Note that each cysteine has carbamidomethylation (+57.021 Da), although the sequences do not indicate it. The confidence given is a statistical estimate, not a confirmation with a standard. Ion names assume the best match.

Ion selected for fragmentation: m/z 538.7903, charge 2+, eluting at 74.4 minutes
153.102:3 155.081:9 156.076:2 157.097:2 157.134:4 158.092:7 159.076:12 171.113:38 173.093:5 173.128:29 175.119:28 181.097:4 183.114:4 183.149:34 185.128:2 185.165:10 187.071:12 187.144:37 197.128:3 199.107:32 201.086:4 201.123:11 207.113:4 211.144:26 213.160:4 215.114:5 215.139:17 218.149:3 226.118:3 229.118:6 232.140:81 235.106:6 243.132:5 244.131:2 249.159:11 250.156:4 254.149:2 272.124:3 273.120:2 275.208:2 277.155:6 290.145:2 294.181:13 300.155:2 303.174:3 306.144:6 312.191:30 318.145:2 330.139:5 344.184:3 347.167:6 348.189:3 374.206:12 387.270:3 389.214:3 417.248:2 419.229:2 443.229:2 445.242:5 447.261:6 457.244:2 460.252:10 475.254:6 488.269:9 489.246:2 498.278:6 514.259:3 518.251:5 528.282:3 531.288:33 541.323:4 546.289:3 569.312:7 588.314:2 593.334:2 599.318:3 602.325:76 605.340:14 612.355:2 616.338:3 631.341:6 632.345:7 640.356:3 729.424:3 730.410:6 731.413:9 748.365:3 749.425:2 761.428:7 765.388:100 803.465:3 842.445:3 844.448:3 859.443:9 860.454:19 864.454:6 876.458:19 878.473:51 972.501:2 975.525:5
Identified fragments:
157.134 → int AI-CO
158.092 → y1-NH3
171.113 → a2
175.119 → y1
181.097 → b2-H2O
183.149 → int PL-CO
185.128 → int AI
199.107 → b2
201.123 → int ID-CO
207.113 → int YA-CO
211.144 → int PL
215.114 → y2-NH3
229.118 → int ID
232.140 → y2
235.106 → int YA
249.159 → int LY-CO
277.155 → int LY
294.181 → b3-H2O
300.155 → int AID
306.144 → int YAA
312.191 → b3
330.139 → y3-NH3
347.167 → y3
348.189 → int LYA
374.206 → int PLY
419.229 → int LYAA
443.229 → y4-NH3
445.242 → int PLYA
447.261 → a4
457.244 → b4-H2O
460.252 → y4
475.254 → b4
488.269 → y9++
514.259 → y5-NH3
528.282 → b5-H2O
531.288 → y5
546.289 → b5
599.318 → b6-H2O
602.325 → y6
730.410 → b7
748.365 → y7-NH3
765.388 → y7
860.454 → y8-H2O
878.473 → y8
975.525 → y9
Assignment: TPLYAAIDGR
Reliability: near certain, 99%
Next best: none in contention
PTMs: none
Monoisotopic mass: 1075.5662 Da
Precursor error: -0.2 ppm
Intensity explained: 69%
Bond coverage: 9 of 9
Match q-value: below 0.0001
Neutral mass: 1075.566 Da

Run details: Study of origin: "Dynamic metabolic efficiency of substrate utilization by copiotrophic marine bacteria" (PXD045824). The study's record names Alteromonas macleodii and Ruegeria pomeroyi DSS-3. Experimental condition: strain: DSS-3; material: cells; medium: acetate. Peptides were generated by digestion with trypsin. The peptides were measured on Orbitrap Fusion.